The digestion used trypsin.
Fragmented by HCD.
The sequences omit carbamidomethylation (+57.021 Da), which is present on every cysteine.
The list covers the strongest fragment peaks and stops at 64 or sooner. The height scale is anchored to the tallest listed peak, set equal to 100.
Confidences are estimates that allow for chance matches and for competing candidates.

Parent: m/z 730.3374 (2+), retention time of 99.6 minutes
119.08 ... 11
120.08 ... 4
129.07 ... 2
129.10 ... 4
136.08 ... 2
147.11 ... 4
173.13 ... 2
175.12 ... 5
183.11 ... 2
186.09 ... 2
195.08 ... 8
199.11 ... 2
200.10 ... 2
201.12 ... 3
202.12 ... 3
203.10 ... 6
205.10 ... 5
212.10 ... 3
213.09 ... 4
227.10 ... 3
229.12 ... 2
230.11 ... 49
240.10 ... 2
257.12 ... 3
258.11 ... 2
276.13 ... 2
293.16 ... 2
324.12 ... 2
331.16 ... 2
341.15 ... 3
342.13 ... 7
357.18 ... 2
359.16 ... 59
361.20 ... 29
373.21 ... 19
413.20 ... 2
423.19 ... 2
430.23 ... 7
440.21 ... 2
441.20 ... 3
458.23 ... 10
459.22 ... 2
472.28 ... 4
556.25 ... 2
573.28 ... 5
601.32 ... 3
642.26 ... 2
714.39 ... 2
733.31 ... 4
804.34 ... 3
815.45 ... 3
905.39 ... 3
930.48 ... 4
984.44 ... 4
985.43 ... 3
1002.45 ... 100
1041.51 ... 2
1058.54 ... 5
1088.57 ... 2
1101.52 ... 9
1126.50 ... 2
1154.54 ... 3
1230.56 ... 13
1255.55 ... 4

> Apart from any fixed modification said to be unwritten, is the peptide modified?
Nope.

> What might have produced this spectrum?
TQEVPTACPDWR
Probability: 99%

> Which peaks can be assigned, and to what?
175.12 y_1, 199.11 int PT, 201.12 int EV-CO, 202.12 a_2, 212.10 b_2-H2O, 213.09 b_2-NH3, 229.12 int EV, 230.11 b_2, 240.10 int QE-H2O, 258.11 int QE, 331.16 a_3, 341.15 b_3-H2O, 342.13 b_3-NH3, 357.18 int QEV, 359.16 b_3, 361.20 y_2, 430.23 a_4, 440.21 b_4-H2O, 441.20 b_4-NH3, 458.23 b_4, 556.25 y_4-NH3, 573.28 y_4, 642.26 int PTACPD, 733.31 y_5, 804.34 y_6, 905.39 y_7, 984.44 b_9, 985.43 y_8-NH3, 1002.45 y_8, 1101.52 y_9, 1230.56 y_10

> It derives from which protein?
Pericentrin (PCNT, O95613), residues 2439 to 2450.

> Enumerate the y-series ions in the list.
y1, y2, y4, y5, y6, y7, y8, y9 and y10.